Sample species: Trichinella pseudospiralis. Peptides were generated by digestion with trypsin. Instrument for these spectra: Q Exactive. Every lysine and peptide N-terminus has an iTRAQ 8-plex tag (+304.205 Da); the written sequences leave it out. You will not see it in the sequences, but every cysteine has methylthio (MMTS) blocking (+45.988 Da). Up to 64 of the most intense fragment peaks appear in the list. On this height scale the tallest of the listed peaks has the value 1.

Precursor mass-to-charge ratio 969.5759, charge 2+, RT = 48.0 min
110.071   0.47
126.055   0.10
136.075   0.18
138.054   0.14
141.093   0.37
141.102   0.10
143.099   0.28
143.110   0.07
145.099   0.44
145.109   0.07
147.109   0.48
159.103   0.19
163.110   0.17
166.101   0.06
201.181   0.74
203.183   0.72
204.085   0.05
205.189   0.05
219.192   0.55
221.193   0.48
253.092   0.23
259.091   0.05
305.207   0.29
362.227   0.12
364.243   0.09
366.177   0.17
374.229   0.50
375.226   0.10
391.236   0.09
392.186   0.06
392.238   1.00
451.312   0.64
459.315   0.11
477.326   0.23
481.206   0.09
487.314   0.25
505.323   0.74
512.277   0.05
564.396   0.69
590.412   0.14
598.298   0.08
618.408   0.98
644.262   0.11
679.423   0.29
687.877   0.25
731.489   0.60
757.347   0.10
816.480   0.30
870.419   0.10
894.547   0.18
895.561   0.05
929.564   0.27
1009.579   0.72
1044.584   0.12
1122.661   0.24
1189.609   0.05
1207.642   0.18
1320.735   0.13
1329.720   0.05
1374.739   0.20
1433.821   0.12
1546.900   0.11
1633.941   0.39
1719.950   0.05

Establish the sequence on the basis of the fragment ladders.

The precursor m/z of 969.5759 at charge 2+ translates to a neutral mass of 1937.137 Da.

Start at 19.018 (water plus a proton) and follow the y series from the C-terminus:
y1 451.312: +432.294 = K(+304.21)
y2 564.396: +113.084 = L/I
y3 679.423: +115.027 = D
y4 816.480: +137.057 = H
y5 929.564: +113.084 = L/I
y6 1044.584: +115.020 = D
y7 1207.642: +163.058 = Y
y8 1320.735: +113.093 = L/I
y9 1433.821: +113.086 = L/I
y10 1546.900: +113.079 = L/I
How far from the last y ion to MH+? 391.24 = S with the terminal +304.21

b series | from N-terminus | start H+ (1.007):
b1 392.238: +391.231 = S with the terminal +304.21
b2 505.323: +113.085 = L/I
b3 618.408: +113.085 = L/I
b4 731.489: +113.081 = L/I
b5 894.547: +163.058 = Y
b6 1009.579: +115.032 = D
b7 1122.661: +113.082 = L/I
b9 1374.739: +252.078 = maybe D + H; order not shown
Subtracting water and the last b ion from MH+: 545.39 = maybe K(+304.21) + L/I; order not shown

matched_peptide = SILLYDIHDLK; calculated_mass = 1937.145 Da. The ladders do not distinguish L from I.

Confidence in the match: 99%
Interpreted peaks: 110.071 [immonium H], 136.075 [immonium Y], 253.092 [internal HD], 364.243 [a1], 366.177 [internal DIH], 392.238 [b1], 451.312 [y1], 477.326 [a2], 487.314 [b2-18], 505.323 [b2], 564.396 [y2], 590.412 [a3], 618.408 [b3], 679.423 [y3], 687.877 [b9^2+], 731.489 [b4], 816.480 [y4], 894.547 [b5], 929.564 [y5], 1009.579 [b6], 1044.584 [y6], 1122.661 [b7], 1207.642 [y7], 1320.735 [y8], 1374.739 [b9], 1433.821 [y9], 1546.900 [y10]